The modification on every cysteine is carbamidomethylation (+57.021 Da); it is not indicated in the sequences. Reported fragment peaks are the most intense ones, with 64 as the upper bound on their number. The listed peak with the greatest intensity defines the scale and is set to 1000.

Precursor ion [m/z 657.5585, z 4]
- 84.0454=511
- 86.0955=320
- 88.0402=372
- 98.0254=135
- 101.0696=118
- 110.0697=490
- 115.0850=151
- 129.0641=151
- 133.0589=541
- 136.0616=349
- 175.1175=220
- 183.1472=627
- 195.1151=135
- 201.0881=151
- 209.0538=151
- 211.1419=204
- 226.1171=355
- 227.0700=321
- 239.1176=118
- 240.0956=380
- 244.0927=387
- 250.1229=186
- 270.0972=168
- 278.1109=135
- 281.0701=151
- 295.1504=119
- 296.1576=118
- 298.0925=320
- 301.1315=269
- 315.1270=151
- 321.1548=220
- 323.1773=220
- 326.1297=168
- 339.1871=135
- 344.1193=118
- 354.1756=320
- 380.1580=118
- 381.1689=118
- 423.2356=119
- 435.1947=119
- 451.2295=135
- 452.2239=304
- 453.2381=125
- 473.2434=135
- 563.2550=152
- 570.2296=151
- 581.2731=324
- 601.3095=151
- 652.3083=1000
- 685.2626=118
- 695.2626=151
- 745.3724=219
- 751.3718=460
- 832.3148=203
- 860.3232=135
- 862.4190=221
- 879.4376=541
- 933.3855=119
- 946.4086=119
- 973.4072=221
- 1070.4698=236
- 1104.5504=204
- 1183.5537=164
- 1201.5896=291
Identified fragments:
* 84.0454 = immonium E-18
* 86.0955 = immonium L/I
* 88.0402 = a1
* 101.0696 = immonium Q
* 110.0697 = immonium H
* 175.1175 = y1
* 183.1472 = internal-PI-28
* 195.1151 = internal-PP
* 201.0881 = internal-AE
* 211.1419 = internal-PI
* 226.1171 = internal-QP
* 227.0700 = b2-17
* 244.0927 = b2
* 250.1229 = internal-NY-28
* 278.1109 = internal-NY
* 298.0925 = internal-HC
* 301.1315 = internal-YH
* 315.1270 = internal-AEN
* 321.1548 = y2-17
* 323.1773 = internal-PPQ
* 354.1756 = internal-PQQ
* 435.1947 = y3-17
* 451.2295 = internal-PPQQ
* 452.2239 = y3
* 473.2434 = internal-PIFD
* 563.2550 = y4-18
* 581.2731 = y4
* 601.3095 = b5
* 652.3083 = y5
* 751.3718 = y6
* 862.4190 = y7-17
* 879.4376 = y7
* 1104.5504 = y9
* 1183.5537 = y10-18
* 1201.5896 = y10
Call: DQPIFDYHCHLPPQQVAENYR
Probability: 0.99
Not ruled out: none
Mods: only the fixed ones
Formula: C117H167N33O35S
Precursor error: +1.0 ppm
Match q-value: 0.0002

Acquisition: Phosphopeptide enrichment by HAMMOC (hydroxy acid-modified metal oxide chromatography) followed by LC-MS/MS; some runs analyse a precipitate fraction. Proteins were digested with trypsin.